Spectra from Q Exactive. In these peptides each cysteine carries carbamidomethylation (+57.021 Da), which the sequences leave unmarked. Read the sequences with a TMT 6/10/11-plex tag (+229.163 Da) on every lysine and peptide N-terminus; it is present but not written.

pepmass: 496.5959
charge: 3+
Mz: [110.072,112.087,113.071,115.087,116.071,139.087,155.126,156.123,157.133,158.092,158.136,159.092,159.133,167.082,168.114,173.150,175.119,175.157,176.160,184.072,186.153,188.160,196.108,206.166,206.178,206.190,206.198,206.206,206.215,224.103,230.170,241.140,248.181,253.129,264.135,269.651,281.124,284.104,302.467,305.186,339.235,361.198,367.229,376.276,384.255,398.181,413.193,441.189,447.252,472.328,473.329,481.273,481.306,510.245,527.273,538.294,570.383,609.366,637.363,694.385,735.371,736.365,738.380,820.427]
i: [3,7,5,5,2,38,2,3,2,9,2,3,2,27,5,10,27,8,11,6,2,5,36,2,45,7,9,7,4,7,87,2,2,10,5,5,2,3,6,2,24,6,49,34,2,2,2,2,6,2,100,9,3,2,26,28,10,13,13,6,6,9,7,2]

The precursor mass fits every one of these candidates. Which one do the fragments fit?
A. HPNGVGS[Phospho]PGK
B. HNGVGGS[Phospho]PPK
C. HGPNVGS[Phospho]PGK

Select B (HNGVGGS[Phospho]PPK). Count of matched b and y ions: 2 for A, 10 for B and 2 for C.

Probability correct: 99%
Fragment assignments: [(110.072, "Imm-H"), (230.170, "cleaved tag"), (241.140, "b2++"), (269.651, "b3++"), (339.235, "a1"), (367.229, "b1"), (376.276, "y1"), (473.329, "y2"), (481.273, "b2"), (538.294, "b3"), (570.383, "y3"), (609.366, "a4"), (637.363, "b4"), (694.385, "b5"), (820.427, "b7-H3PO4")]